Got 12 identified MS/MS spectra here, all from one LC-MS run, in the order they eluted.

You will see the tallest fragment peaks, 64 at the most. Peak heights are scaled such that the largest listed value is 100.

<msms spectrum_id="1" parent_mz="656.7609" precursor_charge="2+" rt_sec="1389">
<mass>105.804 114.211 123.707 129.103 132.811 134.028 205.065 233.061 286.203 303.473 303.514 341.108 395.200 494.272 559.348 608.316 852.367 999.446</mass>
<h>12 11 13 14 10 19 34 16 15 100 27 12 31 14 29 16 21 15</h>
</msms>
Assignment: C[+58.0055]ANNEDNVTM[+15.9949]K
Estimated confidence: very likely, 90%
Peaks accounted for:
y3+ 395.200
y4+ 494.272
y5+ 608.316
y7+ 852.367
b2+ 233.061
y1-H2O+ 129.103
a1+ 134.028
a2+ 205.065

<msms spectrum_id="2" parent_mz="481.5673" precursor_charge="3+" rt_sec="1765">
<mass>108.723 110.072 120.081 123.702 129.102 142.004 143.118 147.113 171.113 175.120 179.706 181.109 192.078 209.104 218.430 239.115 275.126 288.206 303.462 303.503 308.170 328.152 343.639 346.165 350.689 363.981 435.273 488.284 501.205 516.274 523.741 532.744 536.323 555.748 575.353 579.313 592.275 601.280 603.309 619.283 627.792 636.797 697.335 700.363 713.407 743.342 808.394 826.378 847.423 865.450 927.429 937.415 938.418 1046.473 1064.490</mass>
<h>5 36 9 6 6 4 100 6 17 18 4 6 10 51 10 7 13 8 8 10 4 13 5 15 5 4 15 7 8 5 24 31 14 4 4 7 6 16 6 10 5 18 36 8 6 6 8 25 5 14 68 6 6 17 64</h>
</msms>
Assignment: AVAHHTEC[+58.0055]TFIR
Estimated confidence: very likely, 90%
Peaks accounted for:
y1+ 175.120
y2+ 288.206
y3+ 435.273
y4+ 536.323
y5+ 697.335
y6+ 826.378
y7+ 927.429
y8+ 1064.490
y8++ 532.744
y9++ 601.280
y10++ 636.797
b2+ 171.113
b5+ 516.274
y8-H2O+ 1046.473
y8-H2O++ 523.741
y9-H2O++ 592.275
y10-H2O++ 627.792
a2+ 143.118
internal AH-CO 181.109
internal AH 209.104
internal HT 239.115
internal HH 275.126
internal AHH 346.165
imm(H) 110.072
imm(F) 120.081

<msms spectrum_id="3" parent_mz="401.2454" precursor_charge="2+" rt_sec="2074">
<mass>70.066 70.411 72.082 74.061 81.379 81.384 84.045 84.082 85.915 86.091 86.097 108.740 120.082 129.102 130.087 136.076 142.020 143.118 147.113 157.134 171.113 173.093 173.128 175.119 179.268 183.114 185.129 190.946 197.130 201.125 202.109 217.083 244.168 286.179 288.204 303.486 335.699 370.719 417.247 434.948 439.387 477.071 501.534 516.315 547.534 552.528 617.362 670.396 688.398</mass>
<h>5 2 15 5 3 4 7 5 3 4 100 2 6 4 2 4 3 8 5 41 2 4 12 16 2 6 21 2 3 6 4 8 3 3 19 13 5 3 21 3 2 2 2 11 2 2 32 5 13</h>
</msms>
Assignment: LATVELR
Estimated confidence: near certain, 99%
Peaks accounted for:
y1+ 175.119
y2+ 288.204
y3+ 417.247
y4+ 516.315
y5+ 617.362
y6+ 688.398
b2+ 185.129
b3+ 286.179
y6-H2O+ 670.396
y6-H2O++ 335.699
a2+ 157.134
internal AT 173.093
internal TV-CO 173.128
internal TV-H2O 183.114
internal TV 201.125
imm(V) 72.082
imm(T) 74.061
imm(E-H2O) 84.045
imm(L/I) 86.097

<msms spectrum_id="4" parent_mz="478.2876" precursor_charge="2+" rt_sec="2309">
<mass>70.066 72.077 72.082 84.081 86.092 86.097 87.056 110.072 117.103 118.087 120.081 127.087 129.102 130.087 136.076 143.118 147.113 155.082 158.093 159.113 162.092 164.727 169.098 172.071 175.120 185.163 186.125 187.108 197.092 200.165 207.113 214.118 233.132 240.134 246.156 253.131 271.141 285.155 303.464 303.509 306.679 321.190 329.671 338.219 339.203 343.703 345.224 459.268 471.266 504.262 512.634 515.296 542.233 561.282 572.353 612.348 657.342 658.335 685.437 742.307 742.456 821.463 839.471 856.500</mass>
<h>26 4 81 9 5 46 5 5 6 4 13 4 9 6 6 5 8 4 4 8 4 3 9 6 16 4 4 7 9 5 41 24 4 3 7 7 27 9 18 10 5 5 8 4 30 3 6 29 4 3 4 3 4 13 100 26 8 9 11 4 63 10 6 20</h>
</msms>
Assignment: VNGILNVAR
Estimated confidence: near certain, 99%
Peaks accounted for:
y1+ 175.120
y2+ 246.156
y3+ 345.224
y4+ 459.268
y5+ 572.353
y6+ 685.437
y7+ 742.456
y8+ 856.500
b2+ 214.118
b3+ 271.141
y1-NH3+ 158.093
y8-NH3+ 839.471
b2-NH3+ 197.092
b3-H2O+ 253.131
a2+ 186.125
internal NG 172.071
internal NGI 285.155
imm(V) 72.082
imm(L/I) 86.097
imm(N) 87.056

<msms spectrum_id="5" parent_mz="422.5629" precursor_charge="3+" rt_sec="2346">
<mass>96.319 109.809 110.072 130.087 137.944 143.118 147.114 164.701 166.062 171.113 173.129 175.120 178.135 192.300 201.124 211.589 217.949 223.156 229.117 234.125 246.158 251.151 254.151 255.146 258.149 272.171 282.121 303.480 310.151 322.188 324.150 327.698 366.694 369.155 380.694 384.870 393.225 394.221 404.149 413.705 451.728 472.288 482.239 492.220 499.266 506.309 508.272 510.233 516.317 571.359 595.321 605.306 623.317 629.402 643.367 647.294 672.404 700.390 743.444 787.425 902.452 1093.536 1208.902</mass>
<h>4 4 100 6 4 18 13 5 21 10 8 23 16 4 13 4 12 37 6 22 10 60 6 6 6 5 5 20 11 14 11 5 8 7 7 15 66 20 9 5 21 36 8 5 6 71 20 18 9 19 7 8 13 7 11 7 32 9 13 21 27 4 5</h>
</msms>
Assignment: LHLDSGHLFAR
Estimated confidence: near certain, 99%
Peaks accounted for:
y1+ 175.120
y2+ 246.158
y3+ 393.225
y4+ 506.309
y5+ 643.367
y5++ 322.188
y6+ 700.390
y7+ 787.425
y7++ 394.221
y8+ 902.452
y8++ 451.728
y9++ 508.272
y10+++ 384.870
b2+ 251.151
b6+ 623.317
b7++ 380.694
y9-H2O++ 499.266
b6-H2O+ 605.306
a2+ 223.156
a6+ 595.321
internal LD-CO 201.124
internal LD 229.117
internal SGH 282.121
imm(H) 110.072

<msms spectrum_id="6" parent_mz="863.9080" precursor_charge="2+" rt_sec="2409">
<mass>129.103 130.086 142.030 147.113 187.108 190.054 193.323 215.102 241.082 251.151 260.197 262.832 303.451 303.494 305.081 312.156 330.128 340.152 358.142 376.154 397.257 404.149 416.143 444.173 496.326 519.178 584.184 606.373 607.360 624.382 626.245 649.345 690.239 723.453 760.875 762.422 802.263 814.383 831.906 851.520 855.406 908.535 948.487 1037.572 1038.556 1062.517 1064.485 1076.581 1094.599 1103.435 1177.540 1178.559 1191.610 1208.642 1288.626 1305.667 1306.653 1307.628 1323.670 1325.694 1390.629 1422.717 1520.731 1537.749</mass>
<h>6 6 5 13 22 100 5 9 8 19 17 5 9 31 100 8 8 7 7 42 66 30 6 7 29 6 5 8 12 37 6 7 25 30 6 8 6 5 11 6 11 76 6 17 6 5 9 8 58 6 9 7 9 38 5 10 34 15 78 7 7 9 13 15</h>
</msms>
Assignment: (+42.01)-M(+15.99)DVDNGEGQVQVHLK
Estimated confidence: near certain, 99%
Peaks accounted for:
y1+ 147.113
y2+ 260.197
y3+ 397.257
y4+ 496.326
y5+ 624.382
y6+ 723.453
y7+ 851.520
y8+ 908.535
y9+ 1037.572
y10+ 1094.599
y11+ 1208.642
y12+ 1323.670
y14+ 1537.749
b1+ 190.054
b2+ 305.081
b3+ 404.149
b4+ 519.178
b6+ 690.239
b10+ 1103.435
y1-H2O+ 129.103
y1-NH3+ 130.086
y5-NH3+ 607.360
y10-H2O+ 1076.581
y11-NH3+ 1191.610
y12-H2O+ 1305.667
y12-NH3+ 1306.653
y14-NH3+ 1520.731
y14-NH3++ 760.875
b2-CH4SO+ 241.082
b3-CH4SO+ 340.152
b6-CH4SO+ 626.245
b7-NH3+ 802.263
a3+ 376.154
prec-CH4SO++ 831.906
internal DV-CO 187.108
internal DV 215.102
internal HL 251.151
internal DVD 330.128
internal DNGE 416.143
internal DVDN 444.173

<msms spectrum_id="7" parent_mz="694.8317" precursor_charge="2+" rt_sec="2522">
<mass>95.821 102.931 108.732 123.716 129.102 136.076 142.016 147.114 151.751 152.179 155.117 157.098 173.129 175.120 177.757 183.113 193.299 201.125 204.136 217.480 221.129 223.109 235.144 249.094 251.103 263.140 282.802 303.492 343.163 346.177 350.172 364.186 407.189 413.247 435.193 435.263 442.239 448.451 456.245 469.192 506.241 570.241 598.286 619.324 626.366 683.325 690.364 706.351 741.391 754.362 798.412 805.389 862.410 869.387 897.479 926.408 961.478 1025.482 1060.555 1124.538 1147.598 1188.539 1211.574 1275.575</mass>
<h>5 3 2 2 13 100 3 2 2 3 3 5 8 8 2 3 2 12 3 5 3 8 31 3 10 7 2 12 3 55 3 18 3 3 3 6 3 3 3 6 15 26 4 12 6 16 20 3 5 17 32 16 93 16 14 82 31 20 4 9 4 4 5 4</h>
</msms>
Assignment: LSYVGDAITM(+15.99)M(+15.99)R
Estimated confidence: near certain, 99%
Peaks accounted for:
y1+ 175.120
y3+ 469.192
y4+ 570.241
y5+ 683.325
y6+ 754.362
y7+ 869.387
y7++ 435.193
y8+ 926.408
y9+ 1025.482
y10+ 1188.539
y11+ 1275.575
b2+ 201.125
b3+ 364.186
b7+ 706.351
y4-CH4SO+ 506.241
y5-CH4SO+ 619.324
y6-CH4SO+ 690.364
y7-CH4SO+ 805.389
y8-CH4SO+ 862.410
y9-CH4SO+ 961.478
y10-CH4SO+ 1124.538
y11-CH4SO+ 1211.574
b2-H2O+ 183.113
b3-H2O+ 346.177
a2+ 173.129
internal VG-CO 129.102
internal VG 157.098
internal SY-CO 223.109
internal YV-CO 235.144
internal TM(+15.99) 249.094
internal SY 251.103
internal YV 263.140
internal VGDA 343.163
internal SYV 350.172
imm(Y) 136.076

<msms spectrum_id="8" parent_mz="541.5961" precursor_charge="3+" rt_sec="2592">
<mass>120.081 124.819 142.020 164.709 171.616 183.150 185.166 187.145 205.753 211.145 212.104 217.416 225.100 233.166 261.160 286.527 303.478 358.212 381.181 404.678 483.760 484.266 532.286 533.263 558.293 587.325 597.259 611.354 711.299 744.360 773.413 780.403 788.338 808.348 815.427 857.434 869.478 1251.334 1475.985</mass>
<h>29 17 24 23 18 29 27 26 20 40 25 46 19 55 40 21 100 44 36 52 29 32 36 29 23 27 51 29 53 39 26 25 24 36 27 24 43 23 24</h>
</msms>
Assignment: PIFLGTADPNSEM(+15.99)SK
Estimated confidence: very likely, 90%
Peaks accounted for:
y3+ 381.181
y5+ 597.259
y6+ 711.299
y7+ 808.348
y7++ 404.678
b2+ 211.145
b3+ 358.212
b8+ 815.427
b6-H2O+ 611.354
a2+ 183.150
imm(F) 120.081

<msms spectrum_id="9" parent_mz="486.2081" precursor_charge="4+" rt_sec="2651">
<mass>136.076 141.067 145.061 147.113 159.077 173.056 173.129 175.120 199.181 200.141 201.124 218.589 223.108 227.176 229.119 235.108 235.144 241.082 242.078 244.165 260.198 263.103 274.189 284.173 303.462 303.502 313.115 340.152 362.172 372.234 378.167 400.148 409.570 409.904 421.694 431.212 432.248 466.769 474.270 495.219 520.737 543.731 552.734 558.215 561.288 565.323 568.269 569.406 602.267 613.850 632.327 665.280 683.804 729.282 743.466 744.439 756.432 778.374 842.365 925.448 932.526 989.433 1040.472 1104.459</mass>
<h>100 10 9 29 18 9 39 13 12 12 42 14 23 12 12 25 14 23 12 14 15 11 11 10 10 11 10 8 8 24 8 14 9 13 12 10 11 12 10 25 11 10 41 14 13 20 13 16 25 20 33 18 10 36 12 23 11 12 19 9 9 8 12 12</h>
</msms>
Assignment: GTDGSASYVDFLC[+58.0055]HM[+15.9949]HK
Estimated confidence: very likely, 90%
Peaks accounted for:
y1+ 147.113
y2+ 284.173
y3+ 431.212
y4+ 568.269
y5+ 729.282
y6+ 842.365
y6++ 421.694
y7+ 989.433
y7++ 495.219
y8+ 1104.459
y8++ 552.734
y9++ 602.267
y10++ 683.804
b2+ 159.077
y5-CH4SO+ 665.280
y6-CH4SO+ 778.374
y8-CH4SO+ 1040.472
y8-CH4SO++ 520.737
y8-H2O++ 543.731
b2-H2O+ 141.067
b4-H2O+ 313.115
b5-H2O+ 400.148
b7-H2O+ 558.215
internal VDF 362.172
internal YVD 378.167
imm(Y) 136.076

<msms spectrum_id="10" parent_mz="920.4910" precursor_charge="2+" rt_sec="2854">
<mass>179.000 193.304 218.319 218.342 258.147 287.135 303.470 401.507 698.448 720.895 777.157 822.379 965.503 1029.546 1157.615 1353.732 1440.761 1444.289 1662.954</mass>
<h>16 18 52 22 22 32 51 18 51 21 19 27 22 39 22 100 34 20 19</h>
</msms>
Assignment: TQGLSPVQSEDPVIIEK
Estimated confidence: very likely, 90%
Peaks accounted for:
y6+ 698.448
y9+ 1029.546
y10+ 1157.615
y12+ 1353.732
y13+ 1440.761
y13++ 720.895
b3+ 287.135
y2-H2O+ 258.147

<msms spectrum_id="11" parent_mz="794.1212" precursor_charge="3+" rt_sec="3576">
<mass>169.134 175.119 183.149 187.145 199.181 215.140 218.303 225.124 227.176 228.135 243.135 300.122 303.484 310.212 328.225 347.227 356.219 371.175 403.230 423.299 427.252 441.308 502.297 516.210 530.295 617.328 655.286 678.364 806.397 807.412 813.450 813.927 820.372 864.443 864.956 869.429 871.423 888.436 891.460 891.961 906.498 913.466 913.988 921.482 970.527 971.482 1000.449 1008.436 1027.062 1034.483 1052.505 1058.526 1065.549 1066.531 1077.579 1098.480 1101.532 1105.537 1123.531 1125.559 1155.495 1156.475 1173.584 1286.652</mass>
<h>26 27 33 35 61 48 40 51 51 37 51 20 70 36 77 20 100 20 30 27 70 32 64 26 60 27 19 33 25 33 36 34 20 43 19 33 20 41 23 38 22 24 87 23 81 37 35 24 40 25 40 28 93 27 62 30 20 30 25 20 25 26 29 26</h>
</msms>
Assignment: LLTLIVTGVRDGLDTPVDVGQAK
Estimated confidence: very likely, 90%
Peaks accounted for:
y4+ 403.230
y5+ 502.297
y6+ 617.328
y8+ 813.450
y16++ 813.927
y17++ 864.443
y18++ 913.988
y19++ 970.527
y20++ 1027.062
y21++ 1077.579
b2+ 227.176
b3+ 328.225
b4+ 441.308
b3-H2O+ 310.212
b4-H2O+ 423.299
a2+ 199.181

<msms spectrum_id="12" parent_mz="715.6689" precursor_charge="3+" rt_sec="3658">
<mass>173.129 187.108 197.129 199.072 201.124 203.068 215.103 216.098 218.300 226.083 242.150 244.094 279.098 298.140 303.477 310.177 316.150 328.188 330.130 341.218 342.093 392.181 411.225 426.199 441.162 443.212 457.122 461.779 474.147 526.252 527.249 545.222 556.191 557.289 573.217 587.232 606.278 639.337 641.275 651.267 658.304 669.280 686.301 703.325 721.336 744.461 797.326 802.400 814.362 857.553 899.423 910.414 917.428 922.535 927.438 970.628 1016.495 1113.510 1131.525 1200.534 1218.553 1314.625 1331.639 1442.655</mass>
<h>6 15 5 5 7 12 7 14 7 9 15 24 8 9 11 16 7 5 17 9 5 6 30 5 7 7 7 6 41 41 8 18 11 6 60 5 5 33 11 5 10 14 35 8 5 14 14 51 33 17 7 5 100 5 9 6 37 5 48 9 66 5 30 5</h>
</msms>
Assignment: NEDDVLQLSDVDYLDTYK
Estimated confidence: near certain, 99%
Peaks accounted for:
y2+ 310.177
y3+ 411.225
y4+ 526.252
y5+ 639.337
y6+ 802.400
y7+ 917.428
y8+ 1016.495
y9+ 1131.525
y10+ 1218.553
y11+ 1331.639
b2+ 244.094
b4+ 474.147
b5+ 573.217
b6+ 686.301
b7+ 814.362
b8+ 927.438
y7-H2O+ 899.423
y9-H2O+ 1113.510
y10-H2O+ 1200.534
y11-NH3+ 1314.625
b2-H2O+ 226.083
b3-NH3+ 342.093
b4-NH3+ 457.122
b5-NH3+ 556.191
b6-NH3+ 669.280
b7-NH3+ 797.326
b8-NH3+ 910.414
a2+ 216.098
a5+ 545.222
a6+ 658.304
internal LS-CO 173.129
internal DV-CO 187.108
internal LS 201.124
internal SD 203.068
internal DV 215.103
internal LQ 242.150
internal DY 279.098
internal LSD-H2O 298.140
internal LSD 316.150
internal DVL 328.188
internal DDV 330.130
internal VLQ 341.218
internal DYL 392.181
internal DDVL 443.212

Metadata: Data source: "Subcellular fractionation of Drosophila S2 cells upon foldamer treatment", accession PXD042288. Sample origin: Drosophila melanogaster. The study examines how synthetic foldamers that mimic double-stranded DNA affect the chromatin-bound proteome, with a focus on interference with the origin recognition complex. Drosophila cells were grown with 10 µM foldamer or without foldamer for 48 h, then separated into subcellular fractions for proteomic comparison. Sample conditions: material: cultured cells; medium: Schneider's Drosophila medium; time: 48 h. Peptides were produced with trypsin as the protease. Instrument: Q Exactive HF (fragmentation by HCD).